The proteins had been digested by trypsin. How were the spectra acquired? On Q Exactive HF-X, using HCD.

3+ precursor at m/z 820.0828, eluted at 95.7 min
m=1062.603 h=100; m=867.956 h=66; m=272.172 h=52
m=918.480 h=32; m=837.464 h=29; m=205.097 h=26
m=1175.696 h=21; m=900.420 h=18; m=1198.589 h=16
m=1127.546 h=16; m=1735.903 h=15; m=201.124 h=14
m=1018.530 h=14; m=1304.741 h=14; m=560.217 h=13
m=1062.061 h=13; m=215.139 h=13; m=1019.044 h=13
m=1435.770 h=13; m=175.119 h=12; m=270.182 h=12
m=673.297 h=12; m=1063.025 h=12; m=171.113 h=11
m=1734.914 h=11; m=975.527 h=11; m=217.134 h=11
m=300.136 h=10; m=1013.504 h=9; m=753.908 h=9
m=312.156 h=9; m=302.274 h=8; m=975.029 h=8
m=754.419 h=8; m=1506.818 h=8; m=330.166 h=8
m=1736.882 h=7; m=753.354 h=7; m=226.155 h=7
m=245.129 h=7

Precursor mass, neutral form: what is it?
Using (m/z − 1.00728) × 3, the mass is 2457.227 Da.

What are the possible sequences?
FGMSSLTPMAMELPKPTIFFGR
Probability correct: 99%
Other candidates: none found

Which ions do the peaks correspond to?
- y9, 1062.603
- y15^2, 867.956
- y16^2, 918.480
- y7, 837.464
- b2, 205.097
- y10, 1175.696
- y15 isotope, 1735.903
- internal SL, 201.124
- y18^2, 1018.530
- y11, 1304.741
- y19^2, 1062.061
- internal LT, 215.139
- y12, 1435.770
- y1, 175.119
- y15, 1734.914
- y17^2 isotope, 975.527
- internal PMA, 300.136
- y13^2, 753.908
- y17^2, 975.029
- y13, 1506.818
- internal PK, 226.155

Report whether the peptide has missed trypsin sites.
No site was missed.